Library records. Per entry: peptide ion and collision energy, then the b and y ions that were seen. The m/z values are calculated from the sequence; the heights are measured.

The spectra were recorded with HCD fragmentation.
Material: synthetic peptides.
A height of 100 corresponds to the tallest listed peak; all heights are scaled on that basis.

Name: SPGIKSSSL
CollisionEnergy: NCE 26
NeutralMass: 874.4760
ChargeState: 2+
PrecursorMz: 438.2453
|m/z (Th)|Abundance (%)|Annotation|
|:---|:---|:---|
|132.102|18|y1|
|185.092|19|b2|
|219.134|9|y2|
|242.114|7|b3|
|329.182|1|b7^2+|
|355.198|6|b4|
|372.698|3|b8^2+|
|393.198|1|y4|
|394.729|100|y8^2+|
|483.293|2|b5|
|521.293|17|y5|
|570.325|2|b6|
|634.377|7|y6|
|657.357|9|b7|
|691.398|59|y7|
|744.389|21|b8|
|788.451|5|y8|

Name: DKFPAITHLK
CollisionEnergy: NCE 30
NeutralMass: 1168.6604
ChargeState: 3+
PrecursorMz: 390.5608
|m/z (Th)|Abundance (%)|Annotation|
|:---|:---|:---|
|147.113|17|y1|
|199.132|6|y3^2+|
|244.129|33|b2|
|244.629|2|b4^2+|
|249.655|10|y4^2+|
|260.197|28|y2|
|306.197|6|y5^2+|
|341.716|2|y6^2+|
|390.242|70|y7^2+|
|391.198|69|b3|
|397.256|36|y3|
|463.777|10|y8^2+|
|488.250|23|b4|
|498.303|100|y4|
|559.287|57|b5|
|611.388|54|y5|
|672.372|4|b6|
|682.425|48|y6|
|779.477|14|y7|

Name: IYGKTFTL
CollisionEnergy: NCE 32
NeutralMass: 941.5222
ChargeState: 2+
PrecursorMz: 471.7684
|m/z (Th)|Abundance (%)|Annotation|
|:---|:---|:---|
|132.102|18|y1|
|233.150|30|y2|
|277.155|14|b2|
|380.218|4|y3|
|415.226|3|y7^2+|
|481.266|5|y4|
|563.319|2|b5|
|609.361|13|y5|
|666.382|100|y6|
|811.435|15|b7|
|829.445|78|y7|

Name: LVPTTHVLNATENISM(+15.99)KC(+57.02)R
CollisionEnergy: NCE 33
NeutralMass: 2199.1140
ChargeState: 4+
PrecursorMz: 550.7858
|m/z (Th)|Abundance (%)|Annotation|
|:---|:---|:---|
|175.119|18|y1|
|213.160|48|b2|
|325.187|8|b6^2+|
|335.150|10|y2|
|349.160|13|y5^2+|
|405.702|7|y6^2+|
|462.723|18|y7^2+|
|463.245|12|y3|
|527.244|12|y8^2+|
|563.612|15|y14^3+|
|577.768|21|y9^2+|
|597.294|31|y15^3+|
|610.280|15|y4|
|613.287|22|y10^2+|
|630.977|19|y16^3+|
|649.367|16|b6|
|663.328|100|y17^3+|
|670.308|36|y11^2+|
|695.870|5|b13^2+|
|696.351|6|y18^3+|
|697.312|60|y5|
|726.850|43|y12^2+|
|776.385|35|y13^2+|
|810.396|13|y6|
|844.914|12|y14^2+|
|895.438|13|y15^2+|
|924.439|19|y7|
|945.962|8|y16^2+|
|1053.482|16|y8|
|1154.529|4|y9|
|1225.566|4|y10|